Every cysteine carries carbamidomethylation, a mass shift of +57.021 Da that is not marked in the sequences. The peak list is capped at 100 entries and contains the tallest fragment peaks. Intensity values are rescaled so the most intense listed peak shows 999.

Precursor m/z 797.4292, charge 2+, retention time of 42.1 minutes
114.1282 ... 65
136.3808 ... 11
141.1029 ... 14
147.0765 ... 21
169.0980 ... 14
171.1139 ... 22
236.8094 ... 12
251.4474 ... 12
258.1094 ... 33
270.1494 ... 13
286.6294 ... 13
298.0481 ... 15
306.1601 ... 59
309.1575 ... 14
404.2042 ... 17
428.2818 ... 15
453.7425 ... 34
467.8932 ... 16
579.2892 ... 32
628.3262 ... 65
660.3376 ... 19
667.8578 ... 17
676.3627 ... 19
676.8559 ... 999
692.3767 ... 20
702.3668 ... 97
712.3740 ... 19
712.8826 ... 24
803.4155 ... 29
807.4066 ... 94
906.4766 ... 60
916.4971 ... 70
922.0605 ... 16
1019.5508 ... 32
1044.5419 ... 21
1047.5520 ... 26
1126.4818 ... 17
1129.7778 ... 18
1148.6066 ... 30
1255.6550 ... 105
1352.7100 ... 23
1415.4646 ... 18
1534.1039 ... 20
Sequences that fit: {"AVAPPNQLTPAVQ(+0.98)MR": 0.99}
Calculated monoisotopic mass: 1592.8345 Da
Cleavages seen: 8 of 14
Protein: Mastermind-like protein 2 (MAML2, Q8IZL2)
Residues whose order the peaks leave open: A1-V2, P5-N6, P10-Q13, M14-R15
What each peak is: y12²⁺ at 676.8559 | y11 at 1255.6550 | y6 at 702.3668 | y8 at 916.4971 | y11²⁺ at 628.3262 | y2 at 306.1601 | y7 at 803.4155 | y12 at 1352.7100 | b2 at 171.1139 | y9 at 1044.5419 | y13²⁺ at 712.3740 | y12-H2O²⁺ at 667.8578 | PPN internal at 309.1575 | AP internal at 169.0980 | AP-CO internal at 141.1029

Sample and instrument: The material is from Homo sapiens. enzyme=trypsin. For these spectra the fragmentation method was HCD.